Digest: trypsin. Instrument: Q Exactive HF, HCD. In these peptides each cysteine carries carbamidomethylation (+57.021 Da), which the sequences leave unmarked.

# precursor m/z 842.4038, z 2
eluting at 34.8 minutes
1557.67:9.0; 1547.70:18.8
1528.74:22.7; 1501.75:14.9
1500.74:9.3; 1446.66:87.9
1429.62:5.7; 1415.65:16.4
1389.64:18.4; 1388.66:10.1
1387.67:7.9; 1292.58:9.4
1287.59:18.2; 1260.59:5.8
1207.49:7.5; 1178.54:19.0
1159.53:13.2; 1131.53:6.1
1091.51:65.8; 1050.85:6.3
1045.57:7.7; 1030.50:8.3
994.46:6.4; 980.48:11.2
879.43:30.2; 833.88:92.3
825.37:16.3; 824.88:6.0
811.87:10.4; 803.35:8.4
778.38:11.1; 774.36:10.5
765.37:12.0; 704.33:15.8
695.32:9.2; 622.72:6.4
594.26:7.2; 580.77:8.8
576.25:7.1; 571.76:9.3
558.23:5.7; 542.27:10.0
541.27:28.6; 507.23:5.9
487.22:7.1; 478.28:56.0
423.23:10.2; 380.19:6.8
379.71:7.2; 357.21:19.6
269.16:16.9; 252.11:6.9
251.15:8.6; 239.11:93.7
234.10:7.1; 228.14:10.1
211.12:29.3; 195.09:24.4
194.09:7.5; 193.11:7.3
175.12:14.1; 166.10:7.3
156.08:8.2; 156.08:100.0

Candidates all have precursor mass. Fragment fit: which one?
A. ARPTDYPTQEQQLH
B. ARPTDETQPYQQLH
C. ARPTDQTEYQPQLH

Choose A, ARPTDYPTQEQQLH. Matching the b and y ions to the spectrum gives 11 for A, 8 for B and 7 for C.

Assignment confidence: high
Fragment assignments: 156.08 -> y(1); 211.12 -> b(2)-NH3; 228.14 -> b(2); 251.15 -> y(2)-H2O; 269.16 -> y(2); 380.19 -> y(3)-NH3; 487.22 -> internal TQEQ; 541.27 -> b(5); 571.76 -> b(10)-NH3(2+); 704.33 -> b(6); 980.48 -> y(8); 1030.50 -> b(9); 1159.53 -> b(10); 1287.59 -> b(11); 1387.67 -> a(12); 1388.66 -> a(12)+i; 1415.65 -> b(12); 1500.74 -> a(13); 1501.75 -> a(13)+i; 1528.74 -> b(13)